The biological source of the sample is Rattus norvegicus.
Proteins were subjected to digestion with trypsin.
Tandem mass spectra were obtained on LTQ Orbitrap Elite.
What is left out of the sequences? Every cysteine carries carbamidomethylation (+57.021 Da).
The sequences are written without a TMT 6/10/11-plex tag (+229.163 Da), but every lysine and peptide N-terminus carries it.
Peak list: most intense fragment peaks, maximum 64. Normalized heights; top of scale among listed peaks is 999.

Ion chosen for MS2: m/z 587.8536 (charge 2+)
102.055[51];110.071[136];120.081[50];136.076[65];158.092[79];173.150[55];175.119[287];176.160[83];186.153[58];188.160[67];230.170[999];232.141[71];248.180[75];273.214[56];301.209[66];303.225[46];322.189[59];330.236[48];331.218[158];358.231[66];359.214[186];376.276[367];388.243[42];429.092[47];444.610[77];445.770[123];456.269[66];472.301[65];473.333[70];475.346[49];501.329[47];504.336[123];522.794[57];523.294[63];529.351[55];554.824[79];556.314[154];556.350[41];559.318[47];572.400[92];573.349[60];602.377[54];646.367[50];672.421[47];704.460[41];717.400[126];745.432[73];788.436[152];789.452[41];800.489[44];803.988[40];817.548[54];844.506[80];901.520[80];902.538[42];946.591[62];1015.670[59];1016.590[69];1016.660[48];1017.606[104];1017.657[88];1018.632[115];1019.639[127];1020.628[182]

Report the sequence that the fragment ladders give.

For precursor m/z 587.8536 and charge 2+: neutral mass 1173.693 Da.

y series (read from the C-terminus; start 19.018, water plus a proton):
y1 175.119: +156.101 = R
y? 529.351: +354.232 = a gap, not read here
y? 745.432: +216.081 = maybe D + T, or E + S; order not shown
Gap between the last y ion and the whole peptide (MH+): 429.27 = maybe L/I + S, or T + V, after taking off the terminal +229.16; order not shown

b series, reading in from the N-terminus, initial value a proton (1.007):
b1 331.218: +330.211 = T with the terminal +229.16
b? 646.367: +315.149 = a gap, not read here
b? 717.400: +71.033 = A
b? 788.436: +71.036 = A
b? 901.520: +113.084 = L/I
Last b ion to MH+ minus water: 255.17 = maybe R + V; order not shown

Across the two ladders, b 331.218 to the complement of y 745.432: 99.06 = V
Across the two ladders, b 901.520 to the complement of y 175.119: 99.07 = V

Sequence with mass gaps: TV[gap 216.081]AALVR. L is written for L/I.

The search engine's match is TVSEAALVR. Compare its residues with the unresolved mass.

Gap 216.081 -> SE (216.075)
Calculated mass 1173.692 Da; observed 1173.693 Da.

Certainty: 0.99
Matched peaks:
| m/z | ion |
|---|---|
| 102.055 | imm(E) |
| 158.092 | y1-NH3 |
| 175.119 | y1 |
| 230.170 | whole tag |
| 303.225 | a1 |
| 331.218 | b1 |
| 529.351 | y5 |
| 646.367 | b4 |
| 717.400 | b5 |
| 745.432 | y7 |
| 788.436 | b6 |
| 901.520 | b7 |